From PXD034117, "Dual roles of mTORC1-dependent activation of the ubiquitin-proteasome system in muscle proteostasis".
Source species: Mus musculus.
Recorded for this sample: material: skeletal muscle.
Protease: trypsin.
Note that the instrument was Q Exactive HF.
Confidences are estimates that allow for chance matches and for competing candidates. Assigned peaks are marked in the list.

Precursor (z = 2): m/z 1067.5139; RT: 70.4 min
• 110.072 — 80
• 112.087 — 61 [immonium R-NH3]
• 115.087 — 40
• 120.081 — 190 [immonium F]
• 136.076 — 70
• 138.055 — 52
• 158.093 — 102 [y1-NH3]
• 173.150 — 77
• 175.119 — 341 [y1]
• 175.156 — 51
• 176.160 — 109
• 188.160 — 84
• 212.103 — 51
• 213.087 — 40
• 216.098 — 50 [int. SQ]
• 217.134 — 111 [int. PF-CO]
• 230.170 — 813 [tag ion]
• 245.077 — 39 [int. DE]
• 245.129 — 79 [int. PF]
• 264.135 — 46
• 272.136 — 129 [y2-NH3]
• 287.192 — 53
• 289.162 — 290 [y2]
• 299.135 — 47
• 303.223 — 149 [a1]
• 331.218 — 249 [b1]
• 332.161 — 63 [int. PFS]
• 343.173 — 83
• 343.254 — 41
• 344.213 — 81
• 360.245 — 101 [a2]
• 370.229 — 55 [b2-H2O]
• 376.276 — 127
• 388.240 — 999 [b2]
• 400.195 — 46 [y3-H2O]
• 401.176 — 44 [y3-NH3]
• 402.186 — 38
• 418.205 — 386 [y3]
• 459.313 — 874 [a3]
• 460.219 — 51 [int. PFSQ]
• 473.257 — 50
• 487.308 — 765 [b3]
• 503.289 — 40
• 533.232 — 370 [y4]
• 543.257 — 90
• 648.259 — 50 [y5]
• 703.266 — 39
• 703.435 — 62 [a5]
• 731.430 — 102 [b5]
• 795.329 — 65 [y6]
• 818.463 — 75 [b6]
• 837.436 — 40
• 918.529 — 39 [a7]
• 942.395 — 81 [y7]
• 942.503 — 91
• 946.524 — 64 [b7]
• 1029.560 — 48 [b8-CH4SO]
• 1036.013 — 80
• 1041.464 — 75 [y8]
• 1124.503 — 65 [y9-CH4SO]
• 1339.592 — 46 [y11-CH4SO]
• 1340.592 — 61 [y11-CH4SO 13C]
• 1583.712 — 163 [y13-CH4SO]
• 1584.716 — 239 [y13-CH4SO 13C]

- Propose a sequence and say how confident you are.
  (tmt)-TGVPFSQM(ox)VFFDDENR (confidence 0.99)

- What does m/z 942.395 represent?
  m/z 942.395 corresponds to y7, i.e. the last 7 residues (FFDDENR), charge 1+.

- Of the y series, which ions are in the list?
  y1, y2, y3, y4, y5, y6, y7 and y8.

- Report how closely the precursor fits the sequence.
  m/z (calc) = 1067.5093; error = +4.3 ppm.

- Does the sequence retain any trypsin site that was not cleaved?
  No missed cleavages.